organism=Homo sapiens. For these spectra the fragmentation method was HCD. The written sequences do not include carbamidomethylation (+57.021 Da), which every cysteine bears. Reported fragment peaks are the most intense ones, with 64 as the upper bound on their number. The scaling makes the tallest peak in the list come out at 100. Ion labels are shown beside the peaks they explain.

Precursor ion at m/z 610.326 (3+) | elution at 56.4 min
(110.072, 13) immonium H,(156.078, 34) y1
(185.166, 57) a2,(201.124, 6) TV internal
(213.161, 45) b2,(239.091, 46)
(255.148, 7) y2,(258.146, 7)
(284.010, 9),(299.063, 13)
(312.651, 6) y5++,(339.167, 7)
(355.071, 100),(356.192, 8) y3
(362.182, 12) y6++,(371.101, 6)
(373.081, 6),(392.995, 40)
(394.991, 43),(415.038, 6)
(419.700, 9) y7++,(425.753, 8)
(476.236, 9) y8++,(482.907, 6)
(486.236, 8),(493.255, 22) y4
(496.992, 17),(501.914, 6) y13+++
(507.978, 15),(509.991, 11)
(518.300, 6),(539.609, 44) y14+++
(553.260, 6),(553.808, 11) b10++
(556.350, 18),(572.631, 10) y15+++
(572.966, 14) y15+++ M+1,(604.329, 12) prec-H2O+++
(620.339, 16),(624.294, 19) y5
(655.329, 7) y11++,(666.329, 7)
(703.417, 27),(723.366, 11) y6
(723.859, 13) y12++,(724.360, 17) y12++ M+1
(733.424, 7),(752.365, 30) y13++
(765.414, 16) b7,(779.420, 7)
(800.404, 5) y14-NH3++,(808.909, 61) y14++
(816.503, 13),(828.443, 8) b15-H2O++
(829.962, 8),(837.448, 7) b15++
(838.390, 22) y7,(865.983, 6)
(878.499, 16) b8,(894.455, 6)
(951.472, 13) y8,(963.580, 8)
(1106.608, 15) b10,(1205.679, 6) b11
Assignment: LVIGHNMLLDVMHTVH
Estimated confidence: very high, 99%
Modified residues: none
Molecular formula: C81H133N23O21S2
Theoretical neutral mass: 1827.9488 Da
Bond coverage: 14 of 15
From protein: Poly(A)-specific ribonuclease PARN (PARN, O95453)
Observed mass: 1827.956 Da
Residues the ladder does not order: N6-M7